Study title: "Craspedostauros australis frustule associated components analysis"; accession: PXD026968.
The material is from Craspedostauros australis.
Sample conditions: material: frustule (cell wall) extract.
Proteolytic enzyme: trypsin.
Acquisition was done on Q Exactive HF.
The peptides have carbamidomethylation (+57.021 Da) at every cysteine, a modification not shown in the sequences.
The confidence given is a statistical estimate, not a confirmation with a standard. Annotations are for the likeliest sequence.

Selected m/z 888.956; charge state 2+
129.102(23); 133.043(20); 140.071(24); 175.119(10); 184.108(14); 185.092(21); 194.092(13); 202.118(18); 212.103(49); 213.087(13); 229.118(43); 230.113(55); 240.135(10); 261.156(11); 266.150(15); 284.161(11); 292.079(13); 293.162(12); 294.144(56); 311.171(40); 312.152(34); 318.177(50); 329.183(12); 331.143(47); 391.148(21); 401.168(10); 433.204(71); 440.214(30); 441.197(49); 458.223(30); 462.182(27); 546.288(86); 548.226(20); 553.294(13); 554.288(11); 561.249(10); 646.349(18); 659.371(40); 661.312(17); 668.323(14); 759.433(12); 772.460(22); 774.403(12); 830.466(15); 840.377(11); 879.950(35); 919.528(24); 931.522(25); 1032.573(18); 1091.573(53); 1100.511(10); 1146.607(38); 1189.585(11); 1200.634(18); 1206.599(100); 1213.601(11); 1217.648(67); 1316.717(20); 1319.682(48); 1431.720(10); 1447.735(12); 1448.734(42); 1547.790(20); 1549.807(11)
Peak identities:
261.156 y2
318.177 y3
433.204 y4
546.288 y5
659.371 y6
772.460 y7
919.528 y8
1091.573 y10
1206.599 y11
1319.682 y12
1448.734 y13
1547.790 y14
774.403 y14++
230.113 b2
329.183 b3
458.223 b4
129.102 y1-H2O
1189.585 y11-NH3
212.103 b2-H2O
213.087 b2-NH3
311.171 b3-H2O
312.152 b3-NH3
440.214 b4-H2O
441.197 b4-NH3
553.294 b5-H2O
554.288 b5-NH3
668.323 b6-H2O
840.377 b8-H2O
1100.511 b10-H2O
1213.601 b11-H2O
202.118 a2
879.950 parent-H2O++
229.118 int(VE)
401.168 int(IDGD)
Call: QTVEIDGDFLILDGNK - 0.99
Chemical formula: C78H125N19O28
Calculated mass: 1775.8941 Da
Cleavages seen: 12 of 15
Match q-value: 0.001
Protein's organism: Craspedostauros australis